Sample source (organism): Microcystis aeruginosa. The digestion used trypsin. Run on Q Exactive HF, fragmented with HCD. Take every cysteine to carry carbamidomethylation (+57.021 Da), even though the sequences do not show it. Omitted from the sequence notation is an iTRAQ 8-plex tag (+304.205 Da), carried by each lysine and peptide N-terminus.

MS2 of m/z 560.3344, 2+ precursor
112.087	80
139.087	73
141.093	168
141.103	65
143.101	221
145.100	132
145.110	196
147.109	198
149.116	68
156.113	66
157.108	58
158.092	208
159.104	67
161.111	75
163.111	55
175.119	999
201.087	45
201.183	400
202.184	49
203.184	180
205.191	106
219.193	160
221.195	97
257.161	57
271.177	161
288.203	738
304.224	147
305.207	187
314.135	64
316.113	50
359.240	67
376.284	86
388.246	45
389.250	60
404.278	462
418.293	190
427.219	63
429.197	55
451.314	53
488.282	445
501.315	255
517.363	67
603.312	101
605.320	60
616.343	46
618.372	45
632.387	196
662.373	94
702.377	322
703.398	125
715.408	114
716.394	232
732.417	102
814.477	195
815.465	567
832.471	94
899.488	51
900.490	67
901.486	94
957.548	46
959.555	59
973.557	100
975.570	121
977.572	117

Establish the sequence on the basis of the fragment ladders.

Precursor neutral mass is 1118.654 Da (m/z 560.3344, charge state 2+).

y series | from C-terminus | start H2O + H+ (19.018):
y1 175.119: +156.101 = R
y2 288.203: +113.084 = L/I
y4 488.282: +200.079 = maybe A + E; order not shown
y5 603.312: +115.030 = D
y6 716.394: +113.082 = L/I
What is left from the last y ion to MH+: 403.27 = V with the terminal +304.21

b fragments, read from the N-terminus, starting with one proton (1.007):
b1 404.278: +403.271 = V with the terminal +304.21
b2 517.363: +113.085 = L/I
b3 632.387: +115.024 = D
b5 832.471: +200.084 = maybe A + E; order not shown
From the end of the b ladder to the whole peptide (MH+, less water): 269.18 = maybe L/I + R; order not shown

Putting the steps together: VLD[gap 200.084]LR. This is not a full sequence. I and L are not distinguished.

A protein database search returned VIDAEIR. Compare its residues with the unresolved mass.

AE weighs 200.080, for the gap of 200.084.
Calculated mass 1118.660 Da; observed 1118.654 Da.

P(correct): 98%
Ion assignments: 112.087 Imm-R-NH3, 157.108 y1-H2O, 158.092 y1-NH3, 175.119 y1, 271.177 y2-NH3, 288.203 y2, 316.113 internal DAE, 376.284 a1, 404.278 b1, 429.197 internal IDAE, 488.282 y4, 517.363 b2, 603.312 y5, 632.387 b3, 716.394 y6, 832.471 b5
Likely co-fragmented peptide: VVDNIVR/2 at m/z 559.84, with 501.315 y4, 616.343 y5, 618.372 b3, 715.408 y6, 732.417 b4